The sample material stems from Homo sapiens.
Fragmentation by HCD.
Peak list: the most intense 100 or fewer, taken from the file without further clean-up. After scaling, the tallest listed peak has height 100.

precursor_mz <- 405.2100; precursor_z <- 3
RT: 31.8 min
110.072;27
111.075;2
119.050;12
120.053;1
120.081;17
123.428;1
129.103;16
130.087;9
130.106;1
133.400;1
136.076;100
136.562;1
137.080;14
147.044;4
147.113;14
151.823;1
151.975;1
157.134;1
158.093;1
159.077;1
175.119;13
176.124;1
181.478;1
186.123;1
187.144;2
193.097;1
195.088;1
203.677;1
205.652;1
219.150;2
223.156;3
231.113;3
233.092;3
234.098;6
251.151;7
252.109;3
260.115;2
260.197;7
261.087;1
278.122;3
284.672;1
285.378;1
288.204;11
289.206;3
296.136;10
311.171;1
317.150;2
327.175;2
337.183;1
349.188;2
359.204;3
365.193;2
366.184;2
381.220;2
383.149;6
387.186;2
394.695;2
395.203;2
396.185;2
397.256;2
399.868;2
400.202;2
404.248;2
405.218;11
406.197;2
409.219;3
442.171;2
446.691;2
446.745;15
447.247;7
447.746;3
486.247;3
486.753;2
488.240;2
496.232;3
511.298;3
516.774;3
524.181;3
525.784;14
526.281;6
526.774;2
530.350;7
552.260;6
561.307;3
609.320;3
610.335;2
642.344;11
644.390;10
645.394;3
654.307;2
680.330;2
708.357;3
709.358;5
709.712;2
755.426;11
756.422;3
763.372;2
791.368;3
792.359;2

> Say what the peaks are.
imm(H): 110.072
imm(H) isotope: 111.075
y1-H2O: 129.103
y1-NH3: 130.087
y1-H2O isotope: 130.106
imm(Y): 136.076
imm(Y) isotope: 137.080
y1: 147.113
int(GT): 159.077
a2: 193.097
int(HL-CO): 223.156
int(HL): 251.151
int(NH): 252.109
y2: 260.197
int(GTH): 296.136
int(NHL): 365.193
int(MNH): 383.149
y3: 397.256
int(GTHL): 409.219
y7^2+: 446.745
y7^2+ isotope: 447.247
y7^2+ 2nd isotope: 447.746
int(HLMN): 496.232
y4: 511.298
y9-H2O^2+: 516.774
y9^2+: 525.784
y9^2+ isotope: 526.281
y5: 642.344
y6: 755.426
y6 isotope: 756.422

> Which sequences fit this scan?
YGTHLMNHLK (confidence 0.99)

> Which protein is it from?
Histone acetyltransferase KAT2A (KAT2A, Q92830), residues 590 to 599; number of other genes with the same peptide: 1.

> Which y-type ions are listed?
y1, y2, y3, y4, y5, y6, y7 and y9.

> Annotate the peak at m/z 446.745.
m/z 446.745 is due to y7^2+, that is, the last 7 residues (HLMNHLK), charge 2+.

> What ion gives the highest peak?
The signal at m/z 136.076 is annotated imm(Y): the immonium ion of tyrosine.